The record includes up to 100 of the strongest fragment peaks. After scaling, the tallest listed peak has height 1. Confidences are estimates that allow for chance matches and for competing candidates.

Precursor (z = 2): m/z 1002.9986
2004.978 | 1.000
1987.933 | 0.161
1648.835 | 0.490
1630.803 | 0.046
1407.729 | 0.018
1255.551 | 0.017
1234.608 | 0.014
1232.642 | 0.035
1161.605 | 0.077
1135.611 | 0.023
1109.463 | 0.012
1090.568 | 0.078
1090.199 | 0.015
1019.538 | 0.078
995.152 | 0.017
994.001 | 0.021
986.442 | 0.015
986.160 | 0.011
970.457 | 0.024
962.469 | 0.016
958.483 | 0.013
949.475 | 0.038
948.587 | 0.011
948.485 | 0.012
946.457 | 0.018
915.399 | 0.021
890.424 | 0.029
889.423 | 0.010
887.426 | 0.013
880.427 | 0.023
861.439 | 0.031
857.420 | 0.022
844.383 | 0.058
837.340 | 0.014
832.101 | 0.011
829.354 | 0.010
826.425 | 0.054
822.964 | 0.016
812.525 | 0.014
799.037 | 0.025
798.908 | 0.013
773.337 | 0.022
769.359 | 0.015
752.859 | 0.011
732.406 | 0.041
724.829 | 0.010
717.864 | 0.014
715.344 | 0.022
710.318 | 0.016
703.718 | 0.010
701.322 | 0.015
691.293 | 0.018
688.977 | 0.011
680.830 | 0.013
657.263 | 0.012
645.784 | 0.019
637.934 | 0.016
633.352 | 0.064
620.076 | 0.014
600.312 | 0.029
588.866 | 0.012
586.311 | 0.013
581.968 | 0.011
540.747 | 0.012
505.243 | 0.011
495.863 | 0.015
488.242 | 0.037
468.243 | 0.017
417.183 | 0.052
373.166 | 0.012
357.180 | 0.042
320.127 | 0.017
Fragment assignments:
* 633.352 = y5
* 948.485 = y8
* 1019.538 = y9
* 1090.568 = y10
* 1161.605 = y11
* 1232.642 = y12
* 1648.835 = y15
* 889.423 = y16^2+
* 357.180 = b3
* 773.337 = b6
* 844.383 = b7
* 915.399 = b8
* 986.442 = b9
* 488.242 = y4-17
* 1630.803 = y15-18
* 880.427 = y16-18^2+
* 1255.551 = b12-18
* 887.426 = a8
* 994.001 = prec-18^2+
* 2004.978 = prec
Sequences that fit:
- NLEPEW[Trp->Kynurenin]AAAASEVKEQTK (confidence 40%)

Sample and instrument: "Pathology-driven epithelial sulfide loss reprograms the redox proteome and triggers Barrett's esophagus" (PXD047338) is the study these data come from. Sample origin: Homo sapiens. Recorded for this sample: material: esophageal biopsy. enzyme=trypsin. Recorded on timsTOF Pro 2.